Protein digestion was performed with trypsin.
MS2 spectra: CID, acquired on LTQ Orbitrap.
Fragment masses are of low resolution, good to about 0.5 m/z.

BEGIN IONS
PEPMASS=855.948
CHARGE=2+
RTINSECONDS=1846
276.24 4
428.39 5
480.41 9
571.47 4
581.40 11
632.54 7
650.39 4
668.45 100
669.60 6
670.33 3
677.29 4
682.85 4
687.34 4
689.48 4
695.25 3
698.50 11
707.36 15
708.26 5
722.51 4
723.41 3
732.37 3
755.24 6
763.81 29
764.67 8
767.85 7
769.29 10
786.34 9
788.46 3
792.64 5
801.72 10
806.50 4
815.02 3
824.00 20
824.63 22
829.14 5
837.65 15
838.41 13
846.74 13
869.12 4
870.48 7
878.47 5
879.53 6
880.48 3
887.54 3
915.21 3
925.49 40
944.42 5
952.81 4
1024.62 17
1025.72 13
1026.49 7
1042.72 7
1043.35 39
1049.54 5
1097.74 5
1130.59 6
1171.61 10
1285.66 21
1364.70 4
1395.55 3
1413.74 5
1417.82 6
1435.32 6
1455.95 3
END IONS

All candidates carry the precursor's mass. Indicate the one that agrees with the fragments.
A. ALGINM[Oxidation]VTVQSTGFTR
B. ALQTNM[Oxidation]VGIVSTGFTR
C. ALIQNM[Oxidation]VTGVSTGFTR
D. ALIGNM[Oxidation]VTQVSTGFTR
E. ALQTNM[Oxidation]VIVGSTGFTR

C, namely ALIQNM[Oxidation]VTGVSTGFTR. The b and y ion matches total 9 for A, 11 for B, 20 for C, 12 for D and 10 for E.

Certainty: confident, 99%
Peak labels:
| m/z | ion |
|---|---|
| 276.24 | y2 |
| 480.41 | y4 |
| 581.40 | y5 |
| 668.45 | y6 |
| 824.63 | y8 |
| 925.49 | y9 |
| 1024.62 | y10 |
| 1171.61 | y11 |
| 1285.66 | y12 |
| 1413.74 | y13 |
| 707.36 | y13^2 |
| 763.81 | y14^2 |
| 687.34 | b6 |
| 786.34 | b7 |
| 887.54 | b8 |
| 944.42 | b9 |
| 1043.35 | b10 |
| 1130.59 | b11 |
| 650.39 | y6-18 |
| 806.50 | y8-18 |
| 698.50 | y13-18^2 |
| 670.33 | b6-17 |
| 769.29 | b7-17 |
| 870.48 | b8-17 |
| 1417.82 | b14-18 |
| 846.74 | prec-18^2 |
| 669.60 | y6+i |
| 1025.72 | y10+i |